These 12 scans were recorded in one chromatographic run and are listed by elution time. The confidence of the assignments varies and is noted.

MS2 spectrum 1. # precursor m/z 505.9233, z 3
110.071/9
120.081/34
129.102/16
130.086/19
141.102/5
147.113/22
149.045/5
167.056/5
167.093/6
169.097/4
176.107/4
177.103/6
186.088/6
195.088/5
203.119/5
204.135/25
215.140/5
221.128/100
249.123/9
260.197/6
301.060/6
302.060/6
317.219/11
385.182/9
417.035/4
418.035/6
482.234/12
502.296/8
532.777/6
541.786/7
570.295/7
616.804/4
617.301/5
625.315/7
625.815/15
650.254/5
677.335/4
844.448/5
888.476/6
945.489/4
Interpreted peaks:
* 110.071 = Imm-H
* 120.081 = Imm-F
* 129.102 = y1-H2O
* 130.086 = y1-NH3
* 147.113 = y1
* 186.088 = int. QG
* 221.128 = a2
* 249.123 = b2
* 260.197 = y2
* 532.777 = y9-H2O^2
* 541.786 = y9^2
* 570.295 = y10^2
* 625.315 = y11-H2O^2
* 625.815 = y11-NH3^2
* 888.476 = y8
Peptide: TFQGH(+57.02)TNEVNAIK (outside chance); TFQGHTNE(+57.02)VNAIK (outside chance)
Measured neutral mass: 1514.748 Da

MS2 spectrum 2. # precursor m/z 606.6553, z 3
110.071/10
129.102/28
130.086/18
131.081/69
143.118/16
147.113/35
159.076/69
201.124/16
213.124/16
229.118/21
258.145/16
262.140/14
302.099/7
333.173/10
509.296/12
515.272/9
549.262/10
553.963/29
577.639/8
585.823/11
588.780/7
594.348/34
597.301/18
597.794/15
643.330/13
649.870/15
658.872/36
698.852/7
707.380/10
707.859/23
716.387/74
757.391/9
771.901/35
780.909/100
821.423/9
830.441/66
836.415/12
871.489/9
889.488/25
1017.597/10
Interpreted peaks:
* 129.102 = y1-H2O
* 130.086 = y1-NH3
* 131.081 = a2
* 147.113 = y1
* 159.076 = b2
* 201.124 = int. LS
* 229.118 = int. VE
* 258.145 = b3
* 262.140 = y2
* 302.099 = int. DEG
* 333.173 = y3
* 509.296 = y9^2
* 549.262 = y5
* 553.963 = y15^3
* 577.639 = y16^3
* 594.348 = y11^2
* 649.870 = y12-H2O^2
* 658.872 = y12^2
* 707.380 = y13-H2O^2
* 716.387 = y13^2
* 771.901 = y14-H2O^2
* 780.909 = y14^2
* 821.423 = y15-H2O^2
* 830.441 = y15^2
* 836.415 = b16^2
* 871.489 = y8-H2O
* 889.488 = y8
* 1017.597 = y9
Peptide: SAVEDEGLKGK(+42.05)LSEADK (uncertain); SAVEDEGLKGK(+42.05)ISEADK (uncertain)
Measured neutral mass: 1816.944 Da

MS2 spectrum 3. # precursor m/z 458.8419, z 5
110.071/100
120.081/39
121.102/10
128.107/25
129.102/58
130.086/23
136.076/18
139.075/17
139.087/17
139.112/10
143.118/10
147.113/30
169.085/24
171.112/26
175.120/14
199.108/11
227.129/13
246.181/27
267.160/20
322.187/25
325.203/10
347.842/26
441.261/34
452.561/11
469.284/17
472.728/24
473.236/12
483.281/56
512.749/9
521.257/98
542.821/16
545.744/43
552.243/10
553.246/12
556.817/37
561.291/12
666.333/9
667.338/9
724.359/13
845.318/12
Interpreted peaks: nothing assigned
Peptide: none found
Measured neutral mass: 2289.173 Da

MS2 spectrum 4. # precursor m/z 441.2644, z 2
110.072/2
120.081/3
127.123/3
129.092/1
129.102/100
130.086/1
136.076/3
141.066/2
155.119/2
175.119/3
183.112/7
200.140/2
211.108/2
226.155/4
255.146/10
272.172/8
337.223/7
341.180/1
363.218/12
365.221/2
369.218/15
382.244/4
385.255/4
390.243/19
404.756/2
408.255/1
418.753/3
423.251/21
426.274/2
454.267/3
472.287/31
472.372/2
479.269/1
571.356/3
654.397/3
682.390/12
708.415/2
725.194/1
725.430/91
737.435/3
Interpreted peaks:
* 141.066 = b1
* 175.119 = y1
* 255.146 = y2-NH3
* 272.172 = y2
* 341.180 = b3
* 426.274 = a4
* 454.267 = b4
Peptide: (+26.02)-NVTLGVPR (uncertain)
Measured neutral mass: 880.514 Da

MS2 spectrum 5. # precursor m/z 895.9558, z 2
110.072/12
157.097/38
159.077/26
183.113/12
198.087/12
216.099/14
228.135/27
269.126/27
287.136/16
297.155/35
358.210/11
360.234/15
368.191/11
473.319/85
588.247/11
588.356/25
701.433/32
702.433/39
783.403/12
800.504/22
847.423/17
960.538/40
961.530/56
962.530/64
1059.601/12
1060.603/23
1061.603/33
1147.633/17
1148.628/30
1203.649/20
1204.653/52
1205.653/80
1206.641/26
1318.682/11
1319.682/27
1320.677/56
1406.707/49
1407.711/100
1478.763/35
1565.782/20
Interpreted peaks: nothing assigned
Peptide: no reliable match
Measured neutral mass: 1789.897 Da

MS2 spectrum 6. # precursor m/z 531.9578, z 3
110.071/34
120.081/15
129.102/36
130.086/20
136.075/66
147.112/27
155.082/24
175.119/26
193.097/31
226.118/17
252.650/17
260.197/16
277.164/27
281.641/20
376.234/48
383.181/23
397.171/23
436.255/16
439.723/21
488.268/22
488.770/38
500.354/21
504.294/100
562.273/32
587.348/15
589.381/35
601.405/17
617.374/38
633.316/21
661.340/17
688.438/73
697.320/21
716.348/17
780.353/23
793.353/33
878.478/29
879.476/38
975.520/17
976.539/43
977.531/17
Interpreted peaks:
* 110.071 = Imm-H
* 175.119 = y1
* 397.171 = b7^2
* 500.354 = y4
* 601.405 = y5
* 688.438 = y6
* 793.353 = b7
Peptide: (+26.02)-HEKEDGAISTIVLR (outside chance)
Measured neutral mass: 1592.852 Da

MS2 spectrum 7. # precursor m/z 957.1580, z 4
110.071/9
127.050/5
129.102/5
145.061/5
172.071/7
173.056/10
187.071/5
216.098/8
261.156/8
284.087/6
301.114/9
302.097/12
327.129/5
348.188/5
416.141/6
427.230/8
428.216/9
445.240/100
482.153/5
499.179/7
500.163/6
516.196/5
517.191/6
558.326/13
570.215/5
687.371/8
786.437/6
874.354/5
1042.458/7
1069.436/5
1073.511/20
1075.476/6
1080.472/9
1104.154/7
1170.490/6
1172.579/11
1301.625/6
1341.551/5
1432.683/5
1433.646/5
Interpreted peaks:
* 110.071 = Imm-H
* 129.102 = y1-H2O
* 145.061 = a2
* 172.071 = int. NG
* 173.056 = b2
* 187.071 = int. GE
* 216.098 = int. NT
* 261.156 = y2
* 284.087 = b3-H2O
* 301.114 = int. GEN
* 302.097 = b3
* 348.188 = y3
* 416.141 = b4
* 427.230 = y4-H2O
* 428.216 = y4-NH3
* 445.240 = y4
* 499.179 = b5-H2O
* 500.163 = b5-NH3
* 517.191 = b5
* 558.326 = y5
* 570.215 = b6-H2O
* 687.371 = y6
* 786.437 = y7
* 1073.511 = y10
* 1172.579 = y11
* 1301.625 = y12
Peptide: N(+0.98)GENTANGEENGAHTIANNHTDMMEVDGDVEIPSNK (probable)
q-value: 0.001
Measured neutral mass: 3824.603 Da
Stretches of unproven order: N1-G2, A6-M24, D27-D29, N35-K36

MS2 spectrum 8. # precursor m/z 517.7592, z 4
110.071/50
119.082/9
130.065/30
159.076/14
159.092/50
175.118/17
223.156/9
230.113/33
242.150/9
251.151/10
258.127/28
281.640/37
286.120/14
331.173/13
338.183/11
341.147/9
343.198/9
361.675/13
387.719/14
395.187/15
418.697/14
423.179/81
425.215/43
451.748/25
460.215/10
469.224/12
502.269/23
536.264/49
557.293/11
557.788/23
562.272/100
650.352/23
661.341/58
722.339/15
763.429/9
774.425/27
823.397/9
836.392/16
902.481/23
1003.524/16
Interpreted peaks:
* 110.071 = Imm-H
* 159.076 = int. TG
* 159.092 = Imm-W
* 175.118 = y1
* 223.156 = int. HI-CO
* 230.113 = int. TQ
* 242.150 = int. GAL
* 251.151 = int. HI
* 258.127 = a2
* 281.640 = y4^2
* 286.120 = b2
* 331.173 = y5^2
* 338.183 = y2
* 343.198 = int. TGAL
* 361.675 = b5^2
* 387.719 = y6^2
* 395.187 = a3
* 418.697 = b6^2
* 423.179 = b3
* 425.215 = y3
* 451.748 = y8^2
* 460.215 = b7-H2O^2
* 469.224 = b7^2
* 502.269 = y9^2
* 536.264 = b4
* 557.293 = y10-H2O^2
* 557.788 = y10-NH3^2
* 562.272 = y4
* 661.341 = y5
* 722.339 = b5
* 774.425 = y6
* 836.392 = b6
* 902.481 = y8
* 1003.524 = y9
Peptide: (+26.02)-C(+57.02)VHIWNTQTGALVHSYR (probable)
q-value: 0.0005
Measured neutral mass: 2067.008 Da
Stretches of unproven order: C1-V2, G10-A11

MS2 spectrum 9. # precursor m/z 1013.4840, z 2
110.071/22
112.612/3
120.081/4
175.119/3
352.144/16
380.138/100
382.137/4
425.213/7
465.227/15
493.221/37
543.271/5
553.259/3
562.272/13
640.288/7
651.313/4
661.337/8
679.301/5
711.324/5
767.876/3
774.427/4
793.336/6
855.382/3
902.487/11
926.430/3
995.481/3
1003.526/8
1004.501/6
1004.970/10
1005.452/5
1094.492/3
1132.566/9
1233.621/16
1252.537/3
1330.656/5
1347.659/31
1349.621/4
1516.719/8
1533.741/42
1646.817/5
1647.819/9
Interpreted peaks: nothing assigned
Peptide: unassigned
Measured neutral mass: 2024.953 Da

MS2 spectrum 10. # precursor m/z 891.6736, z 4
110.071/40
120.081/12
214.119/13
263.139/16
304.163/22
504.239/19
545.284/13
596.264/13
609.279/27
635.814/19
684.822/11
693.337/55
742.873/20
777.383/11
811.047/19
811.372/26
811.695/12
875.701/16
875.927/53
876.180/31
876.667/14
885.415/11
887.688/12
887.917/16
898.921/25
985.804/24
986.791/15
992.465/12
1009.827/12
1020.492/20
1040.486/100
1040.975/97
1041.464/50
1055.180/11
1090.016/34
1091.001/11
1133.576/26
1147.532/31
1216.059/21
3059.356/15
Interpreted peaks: nothing assigned
Peptide: unidentified
Measured neutral mass: 3562.665 Da

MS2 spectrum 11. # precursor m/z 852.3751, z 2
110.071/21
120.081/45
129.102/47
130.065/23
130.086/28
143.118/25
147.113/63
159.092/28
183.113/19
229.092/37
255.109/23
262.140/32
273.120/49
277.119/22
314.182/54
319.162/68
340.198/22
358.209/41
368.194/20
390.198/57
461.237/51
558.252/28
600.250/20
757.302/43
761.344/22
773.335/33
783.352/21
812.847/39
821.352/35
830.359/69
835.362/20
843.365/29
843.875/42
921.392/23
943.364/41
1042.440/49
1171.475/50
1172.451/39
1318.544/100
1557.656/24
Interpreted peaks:
* 120.081 = Imm-F
* 129.102 = y1-H2O
* 130.086 = y1-NH3
* 147.113 = y1
* 159.092 = Imm-W
* 255.109 = b4-H2O
* 262.140 = y2
* 273.120 = b4
* 319.162 = y3
* 368.194 = b5-H2O
* 390.198 = y4
* 461.237 = y5
* 558.252 = y6-NH3
* 761.344 = y7
* 773.335 = y14^2
* 783.352 = b8
* 843.365 = parent-H2O^2
* 843.875 = parent-NH3^2
* 921.392 = y8
* 1171.475 = y10
* 1318.544 = y11
* 1557.656 = b15
Peptide: GTGGIFEVC(+57.02)WNAAGDK with a sodium ion in place of a proton (+21.982 Da); the site is not settled (probable)
Measured neutral mass: 1702.736 Da

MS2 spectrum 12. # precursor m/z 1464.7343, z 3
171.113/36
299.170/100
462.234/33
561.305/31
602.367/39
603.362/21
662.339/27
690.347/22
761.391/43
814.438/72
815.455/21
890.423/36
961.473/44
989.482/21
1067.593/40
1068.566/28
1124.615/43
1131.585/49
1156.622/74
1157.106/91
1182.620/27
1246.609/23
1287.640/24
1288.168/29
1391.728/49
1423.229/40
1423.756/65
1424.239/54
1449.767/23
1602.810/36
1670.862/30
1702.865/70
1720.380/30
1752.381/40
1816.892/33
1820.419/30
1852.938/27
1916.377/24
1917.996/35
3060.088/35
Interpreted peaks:
* 171.113 = b2
* 299.170 = b3
* 462.234 = b4
* 561.305 = b5
* 602.367 = y5
* 690.347 = b6
* 761.391 = b7
* 814.438 = y7
* 890.423 = b8
* 961.473 = y8
* 989.482 = b9
* 1124.615 = y21-CH4SO^2
* 1131.585 = y10
* 1156.622 = y21^2
* 1246.609 = y11
* 1287.640 = y23^2
* 1423.229 = y26^2
Peptide: GLQYVEAEVSINEDGTLFDGRPIESLSLIDAVM(+15.99)PDVVQTR (uncertain)
Measured neutral mass: 4391.181 Da

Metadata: Biological source: Mus musculus. Enzymatic digestion was performed using trypsin. Fragmentation = HCD.